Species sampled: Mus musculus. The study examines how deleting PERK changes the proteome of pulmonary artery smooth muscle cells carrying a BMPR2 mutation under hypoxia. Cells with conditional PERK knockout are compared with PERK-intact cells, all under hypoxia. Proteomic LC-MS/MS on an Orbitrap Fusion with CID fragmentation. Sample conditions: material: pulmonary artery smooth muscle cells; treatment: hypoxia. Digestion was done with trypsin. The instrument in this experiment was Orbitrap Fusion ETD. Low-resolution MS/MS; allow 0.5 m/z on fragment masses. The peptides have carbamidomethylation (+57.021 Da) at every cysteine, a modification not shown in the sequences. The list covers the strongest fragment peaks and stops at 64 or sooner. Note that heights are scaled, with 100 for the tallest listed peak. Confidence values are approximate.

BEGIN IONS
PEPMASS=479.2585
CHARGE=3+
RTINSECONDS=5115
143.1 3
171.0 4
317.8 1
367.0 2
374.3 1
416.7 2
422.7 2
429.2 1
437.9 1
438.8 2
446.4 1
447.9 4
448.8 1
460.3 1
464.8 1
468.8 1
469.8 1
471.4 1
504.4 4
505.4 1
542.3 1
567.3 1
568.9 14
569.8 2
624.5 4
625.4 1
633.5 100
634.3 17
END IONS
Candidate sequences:
- IGEGYLYPNPGKK | very likely
Formula: C67H102N16O19; Theoretical neutral mass: 1434.7507 Da; Error: +2.1 ppm; Matched intensity: 74%; Bond coverage: 3 of 12; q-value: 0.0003; Protein match: Gap junction beta-5 protein (Gjb5, Q02739); Position in protein: 109-121; Taxon: Mus musculus; Observed mass: 1434.754 Da; Residues whose order the peaks leave open: I1-G2, G4-N9, P10-K13
Fragment annotation: y10^2 at 568.9; y11^2 at 633.5; y11^3 at 422.7; b2 at 171.0; b9^2 at 504.4; y11-H2O^2 at 624.5; a2 at 143.1